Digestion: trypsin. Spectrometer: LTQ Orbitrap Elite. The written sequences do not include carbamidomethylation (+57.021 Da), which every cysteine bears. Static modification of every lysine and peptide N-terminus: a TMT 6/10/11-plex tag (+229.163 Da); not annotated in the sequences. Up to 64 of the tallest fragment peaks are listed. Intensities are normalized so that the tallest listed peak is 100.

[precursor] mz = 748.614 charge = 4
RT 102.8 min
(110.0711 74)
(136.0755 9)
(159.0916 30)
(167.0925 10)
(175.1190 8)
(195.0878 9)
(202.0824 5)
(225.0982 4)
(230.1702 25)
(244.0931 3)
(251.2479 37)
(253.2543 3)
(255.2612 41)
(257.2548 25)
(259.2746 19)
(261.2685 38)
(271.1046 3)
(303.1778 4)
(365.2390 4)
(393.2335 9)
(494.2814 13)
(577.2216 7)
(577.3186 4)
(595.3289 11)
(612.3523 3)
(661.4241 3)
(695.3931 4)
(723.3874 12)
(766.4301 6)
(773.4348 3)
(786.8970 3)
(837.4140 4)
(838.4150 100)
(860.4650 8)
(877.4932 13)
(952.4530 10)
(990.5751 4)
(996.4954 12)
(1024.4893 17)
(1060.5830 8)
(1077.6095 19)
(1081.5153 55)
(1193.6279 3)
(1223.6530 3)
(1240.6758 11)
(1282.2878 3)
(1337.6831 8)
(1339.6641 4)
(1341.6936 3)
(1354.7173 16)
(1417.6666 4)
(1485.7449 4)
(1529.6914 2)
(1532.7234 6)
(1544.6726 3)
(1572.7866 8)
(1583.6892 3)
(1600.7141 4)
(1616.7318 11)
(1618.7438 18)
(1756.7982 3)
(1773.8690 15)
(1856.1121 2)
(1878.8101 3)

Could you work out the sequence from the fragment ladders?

A precursor at m/z 748.614 with charge 4+ means a neutral mass of 2990.427 Da.

y series, read from the C-terminus, beginning at water plus a proton (19.018):
y1 175.1190: +156.1012 = R
y3 661.4241: +486.3051 = possibly E + K(+229.16) (order not shown)
y5 877.4932: +216.0691 = possibly D + T, or E + S (order not shown)
y6 990.5751: +113.0819 = L/I
y7 1077.6095: +87.0344 = S
y8 1240.6758: +163.0663 = Y
y9 1354.7173: +114.0415 = N
y10 1485.7449: +131.0276 = M
y11 1572.7866: +87.0417 = S
y13 1773.8690: +201.0824 = possibly N + S (order not shown)
Subtract the last y ion from the whole peptide (MH+): 1217.57 = a stretch of undetermined residues

b ladder as read from the N-terminus, with a proton (1.007) as the base:
b1 393.2335: +392.2262 = Y with the terminal +229.16
b2 494.2814: +101.0479 = T
b3 595.3289: +101.0475 = T
b4 723.3874: +128.0585 = Q
b5 838.4150: +115.0276 = D
b6 1024.4893: +186.0743 = W
b7 1081.5153: +57.0260 = G

From b 1081.5153, y 1773.8690 and the neutral mass: 137.06 = H

The steps fix YTTQDWGH<201.0824>SMNYSL<216.0691><486.3051>R, where a mass stands for residues that they leave open. L stands for leucine or isoleucine, which have the same mass.

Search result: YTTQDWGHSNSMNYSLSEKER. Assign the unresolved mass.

201.0824 = SN (calculated 201.075)
216.0691 = SE (calculated 216.075)
486.3051 = K(tmt)E (calculated 486.300)
Its calculated mass is 2990.423 Da, and the precursor gives 2990.427.

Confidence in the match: 99%
Interpreted peaks: {"H immonium": 110.0711, "Y immonium": 136.0755, "W immonium": 159.0916, "int(GH-CO)": 167.0925, "y1": 175.1190, "int(GH)": 195.0878, "int(SN)": 202.0824, "int(HS)": 225.0982, "intact tag": 230.1702, "int(QD)": 244.0931, "a1": 365.2390, "b1": 393.2335, "b2": 494.2814, "b3-H2O": 577.3186, "b3": 595.3289, "y3": 661.4241, "a4": 695.3931, "b4": 723.3874, "y4-NH3": 773.4348, "y11++": 786.8970, "b5": 838.4150, "y5-NH3": 860.4650, "y5": 877.4932, "y6": 990.5751, "a6": 996.4954, "b6": 1024.4893, "y7-NH3": 1060.5830, "y7": 1077.6095, "b7": 1081.5153, "y8-NH3": 1223.6530, "y8": 1240.6758, "y9-NH3": 1337.6831, "y9": 1354.7173, "y10": 1485.7449, "y11": 1572.7866, "y13": 1773.8690}